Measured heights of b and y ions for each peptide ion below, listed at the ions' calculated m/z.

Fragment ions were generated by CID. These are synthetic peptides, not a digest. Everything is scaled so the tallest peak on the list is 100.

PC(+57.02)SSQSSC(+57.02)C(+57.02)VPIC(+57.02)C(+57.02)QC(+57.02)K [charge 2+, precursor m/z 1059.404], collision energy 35
307.143 1 y2
345.123 1 b3
432.155 1 b4
435.202 1 y3
532.738 1 y8^2+
560.213 3 b5
595.233 4 y4
612.753 1 y9^2+
647.245 1 b6
734.277 1 b7
736.285 1 y11^2+
755.263 15 y5
868.347 1 y6
887.346 1 y14^2+
894.308 2 b8
930.862 4 y15^2+
965.400 100 y7
1010.877 2 y16^2+
1064.469 1 y8
1153.407 30 b10
1224.499 4 y9
1250.460 1 b11
1363.544 11 b12
1384.530 8 y10
1471.562 8 y11
1523.575 2 b13
1558.594 9 y12
1686.652 1 y13
1773.685 2 y14
1811.664 1 b15
1860.717 2 y15
1971.694 1 b16

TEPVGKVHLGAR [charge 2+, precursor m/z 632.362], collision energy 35
231.098 2 b2
246.156 1 y2
303.178 1 y3
328.150 1 b3
356.205 1 b7^2+
416.262 3 y4
419.256 3 y8^2+
427.219 1 b4
468.791 1 y9^2+
481.277 1 b9^2+
484.240 1 b5
509.788 1 b10^2+
517.317 100 y10^2+
545.306 1 b11^2+
553.320 8 y5
581.838 1 y11^2+
612.335 1 b6
652.389 9 y6
711.404 2 b7
780.484 3 y7
837.505 11 y8
848.462 1 b8
936.574 2 y9
961.547 1 b9
1018.568 1 b10
1033.626 7 y10
1089.605 1 b11

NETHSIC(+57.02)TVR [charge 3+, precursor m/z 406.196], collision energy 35
175.119 6 y1
188.121 2 y3^2+
244.093 11 b2
268.136 10 y4^2+
274.187 4 y2
285.119 2 b5^2+
324.679 6 y5^2+
341.661 9 b6^2+
345.140 13 b3
368.195 10 y6^2+
375.235 34 y3
421.677 4 b7^2+
436.724 3 y7^2+
472.201 3 b8^2+
482.199 4 b4
487.248 59 y8^2+
521.735 6 b9^2+
535.266 47 y4
551.769 28 y9^2+
569.231 100 b5
648.350 3 y5
682.315 4 b6
735.382 2 y6
872.441 1 y7

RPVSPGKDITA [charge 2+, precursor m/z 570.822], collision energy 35
191.103 7 y2
254.161 11 b2
302.669 1 y6^2+
304.187 3 y3
353.230 31 b3
419.214 70 y4
419.233 70 b8^2+
440.262 71 b4
444.245 2 y9^2+
475.775 100 b9^2+
492.772 15 y10^2+
526.298 58 b10^2+
537.314 2 b5
594.336 15 b6
604.330 1 y6
701.383 9 y7
722.431 34 b7
788.415 6 y8
837.458 28 b8
887.483 3 y9
950.542 22 b9
984.536 5 y10

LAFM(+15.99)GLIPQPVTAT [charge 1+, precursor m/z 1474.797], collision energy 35
479.232 1 b4
488.271 11 y5
536.254 2 b5
616.330 1 y6
649.338 9 b6
713.383 100 y7
762.422 21 b7
826.467 8 y8
859.475 1 b8
939.551 1 y9
987.533 27 b9
996.572 2 y10
1084.586 1 b10
1143.608 2 y11
1183.654 27 b11
1284.702 9 b12
1290.676 5 y12
1355.739 40 b13
1361.713 1 y13

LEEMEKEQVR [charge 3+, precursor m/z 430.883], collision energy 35
175.119 1 y1
243.134 14 b2
266.148 1 y4^2+
274.187 1 y2
330.195 3 y5^2+
372.177 4 b3
380.681 1 b6^2+
394.717 3 y6^2+
402.246 3 y3
445.202 1 b7^2+
460.237 11 y7^2+
503.217 1 b4
509.232 1 b8^2+
524.758 100 y8^2+
531.289 2 y4
558.766 1 b9^2+
589.280 29 y9^2+
632.260 1 b5
659.383 1 y5
760.355 1 b6
788.426 1 y6
889.397 1 b7
919.467 1 y7

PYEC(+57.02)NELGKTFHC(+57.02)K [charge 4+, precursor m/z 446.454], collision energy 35
147.113 1 y1
154.075 1 y2^2+
222.605 1 y3^2+
231.444 1 y5^3+
261.123 8 b2
274.143 1 y6^3+
293.150 3 y7^3+
296.139 1 y4^2+
307.143 5 y2
330.845 9 y8^3+
346.663 5 y5^2+
373.859 2 y9^3+
390.166 10 b3
411.873 2 y10^3+
439.221 91 y7^2+
444.202 1 y3
465.217 2 y11^3+
495.763 100 y8^2+
508.231 1 y12^3+
550.197 13 b4
560.284 19 y9^2+
562.585 10 y13^3+
591.271 3 y4
596.769 2 b10^2+
617.306 3 y10^2+
664.240 11 b5
670.303 1 b11^2+
692.318 13 y5
697.321 2 y11^2+
738.832 1 b12^2+
793.282 14 b6
820.413 1 y6
877.435 1 y7
906.366 1 b7
963.388 1 b8
1091.483 1 b9

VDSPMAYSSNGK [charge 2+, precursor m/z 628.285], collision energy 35
204.134 1 y2
215.103 1 b2
302.135 1 b3
318.177 21 y3
328.156 1 y6^2+
399.187 1 b4
405.209 15 y4
477.721 1 y9^2+
492.241 1 y5
521.237 1 y10^2+
530.228 1 b5
578.751 1 y11^2+
601.265 49 b6
655.305 1 y6
726.342 1 y7
764.328 1 b7
851.360 42 b8
857.382 1 y8
938.392 100 b9
1041.467 1 y10
1052.435 5 b10
1109.457 12 b11

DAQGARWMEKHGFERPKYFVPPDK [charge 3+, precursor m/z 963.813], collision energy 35
278.160 1 y5^2+
315.130 1 b3
359.193 12 y3
372.151 1 b4
393.188 1 b7^2+
433.226 1 y7^2+
443.188 1 b5
456.245 100 y4
497.274 1 y8^2+
523.230 1 b9^2+
555.314 4 y5
587.277 1 b10^2+
599.290 4 b6
623.851 7 y10^2+
684.317 3 b12^2+
688.372 1 y11^2+
702.382 4 y6
757.852 5 b13^2+
785.369 4 b7
790.417 9 y13^2+
822.373 10 b14^2+
858.946 5 y14^2+
865.445 5 y7
900.423 34 b15^2+
922.994 31 y15^2+
948.950 4 b16^2+
987.515 2 y16^2+
993.540 2 y8
1012.997 15 b17^2+
1045.452 29 b9
1090.593 8 y9
1094.529 8 b18^2+
1168.063 45 b19^2+
1173.547 18 b10
1246.694 3 y10
1259.644 2 y20^2+
1266.124 3 b21^2+
1310.606 3 b11
1314.650 4 b22^2+
1352.184 1 y22^2+
1367.627 1 b12
1375.737 2 y11
1387.703 1 y23^2+
1514.696 1 b13
1522.805 1 y12
1579.827 4 y13
1643.738 6 b14
1716.886 1 y14
1799.839 1 b15
1844.981 1 y15

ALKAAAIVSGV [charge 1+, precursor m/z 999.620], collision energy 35
313.223 2 b3
361.208 1 y4
384.261 2 b4
455.298 14 b5
474.292 1 y5
526.335 13 b6
545.329 1 y6
616.366 2 y7
639.419 47 b7
687.404 3 y8
738.487 100 b8
815.499 6 y9
825.519 56 b9
882.541 41 b10
928.583 2 y10

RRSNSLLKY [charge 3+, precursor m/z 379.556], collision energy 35
157.108 1 b2^2+
182.081 16 y1
200.624 1 b3^2+
212.134 1 y3^2+
257.646 1 b4^2+
301.162 1 b5^2+
310.176 2 y2
312.192 1 y5^2+
313.210 1 b2
357.704 6 b6^2+
400.242 7 b3
412.729 1 y7^2+
414.246 32 b7^2+
423.260 9 y3
478.293 100 b8^2+
490.780 1 y8^2+
514.284 1 b4
536.344 1 y4
601.316 1 b5
623.376 1 y5
714.401 1 b6
737.419 1 y6
824.451 1 y7
827.485 1 b7

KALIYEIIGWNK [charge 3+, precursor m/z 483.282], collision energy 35
147.113 1 y1
157.115 1 b3^2+
200.139 1 b2
224.121 1 y3^2+
252.632 2 y4^2+
261.156 2 y2
295.189 1 b5^2+
309.174 26 y5^2+
313.223 1 b3
359.710 7 b6^2+
365.716 13 y6^2+
416.252 22 b7^2+
426.307 8 b4
430.237 2 y7^2+
447.235 13 y3
472.794 47 b8^2+
501.305 6 b9^2+
504.257 100 y4
511.769 2 y8^2+
568.311 1 y9^2+
589.371 4 b5
594.345 4 b10^2+
617.341 34 y5
624.853 1 y10^2+
651.366 3 b11^2+
660.372 1 y11^2+
718.413 31 b6
730.425 6 y6
831.497 40 b7
859.467 1 y7
944.582 1 b8
1001.603 1 b9
1022.531 1 y8
1187.682 1 b10